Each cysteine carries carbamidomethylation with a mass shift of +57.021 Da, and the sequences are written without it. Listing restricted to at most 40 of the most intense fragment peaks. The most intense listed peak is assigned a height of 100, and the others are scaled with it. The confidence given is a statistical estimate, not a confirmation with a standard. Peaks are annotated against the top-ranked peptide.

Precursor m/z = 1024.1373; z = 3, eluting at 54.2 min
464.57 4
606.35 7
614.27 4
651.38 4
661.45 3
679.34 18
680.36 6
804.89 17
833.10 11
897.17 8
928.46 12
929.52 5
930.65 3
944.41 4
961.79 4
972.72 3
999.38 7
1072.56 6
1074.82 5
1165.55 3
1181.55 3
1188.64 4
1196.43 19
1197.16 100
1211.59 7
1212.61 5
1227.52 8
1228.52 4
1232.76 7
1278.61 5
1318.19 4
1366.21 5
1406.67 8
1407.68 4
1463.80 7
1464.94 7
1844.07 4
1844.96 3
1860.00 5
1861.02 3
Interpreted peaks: 614.27: y6, 928.46: y10, 1211.59: y13, 606.35: y13^2, 833.10: y18^2, 897.17: y19^2, 1196.43: y25^2, 679.34: b8, 1278.61: b14, 1406.67: b15, 1463.80: b16, 1860.00: b20, 661.45: b8-18, 651.38: a8, 680.36: b8 iso1, 929.52: y10 iso1, 1212.61: y13 iso1, 1407.68: b15 iso1, 1464.94: b16 iso1, 1861.02: b20 iso1
Proposed peptide: GLP(ox)GPP(ox)GAP(ox)GPQGFQGPP(ox)GEPGEP(ox)GGSGPMGPR - tentative

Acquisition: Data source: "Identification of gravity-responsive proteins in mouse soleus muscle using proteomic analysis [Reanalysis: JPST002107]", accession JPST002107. Material from Mus musculus was analysed. Enzyme used for proteolysis: trypsin. Instrument = LTQ Orbitrap Elite. Fragment m/z values are accurate only to about 0.5.